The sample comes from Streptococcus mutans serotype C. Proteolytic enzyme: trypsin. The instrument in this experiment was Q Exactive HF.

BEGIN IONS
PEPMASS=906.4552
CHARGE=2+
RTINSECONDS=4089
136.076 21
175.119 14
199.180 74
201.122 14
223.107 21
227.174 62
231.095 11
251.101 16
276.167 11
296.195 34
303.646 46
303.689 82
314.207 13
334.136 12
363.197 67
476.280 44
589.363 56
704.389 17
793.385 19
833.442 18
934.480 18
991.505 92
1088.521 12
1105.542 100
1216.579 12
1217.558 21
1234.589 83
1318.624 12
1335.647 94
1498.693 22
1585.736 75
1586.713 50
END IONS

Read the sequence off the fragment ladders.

A neutral mass of 1810.896 Da follows from the precursor at m/z 906.4552 with charge 2+.

y series, C-terminal end first, starting from the mass of water plus a proton (19.018):
y1 175.119: +156.101 = R
y2 276.167: +101.048 = T
y3 363.197: +87.030 = S
y4 476.280: +113.083 = L/I
y5 589.363: +113.083 = L/I
y6 704.389: +115.026 = D
y7 833.442: +129.053 = E
y8 934.480: +101.038 = T
y9 991.505: +57.025 = G
y10 1105.542: +114.037 = N
y11 1234.589: +129.047 = E
y12 1335.647: +101.058 = T
y13 1498.693: +163.046 = Y
y14 1585.736: +87.043 = S
Subtracting the last y ion from MH+: 226.17 = a gap consistent with L/I + L/I

Series: b; read from: N-terminus; start: a proton (1.007):
b2 227.174: +226.167 = a gap consistent with L/I + L/I
b3 314.207: +87.033 = S

Together the steps give <gap 226.167>SYTENGTEDLLSTR, with each open stretch written as its mass. Leu and Ile weigh the same, so both are written L.

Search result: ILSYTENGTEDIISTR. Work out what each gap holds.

The gap of 226.167 is IL, calculated 226.168.
Calculated mass 1810.895 Da; observed 1810.896 Da.

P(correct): 99%
Matched peaks:
y1+: 175.119
y2+: 276.167
y3+: 363.197
y4+: 476.280
y5+: 589.363
y6+: 704.389
y7+: 833.442
y8+: 934.480
y9+: 991.505
y10+: 1105.542
y11+: 1234.589
y12+: 1335.647
y13+: 1498.693
y14+: 1585.736
y14++: 793.385
b2+: 227.174
b3+: 314.207
y10-NH3+: 1088.521
y11-H2O+: 1216.579
y11-NH3+: 1217.558
b3-H2O+: 296.195
b12-H2O+: 1318.624
a2+: 199.180
LS internal: 201.122
SY-CO internal: 223.107
TE internal: 231.095
SY internal: 251.101
Imm-Y: 136.076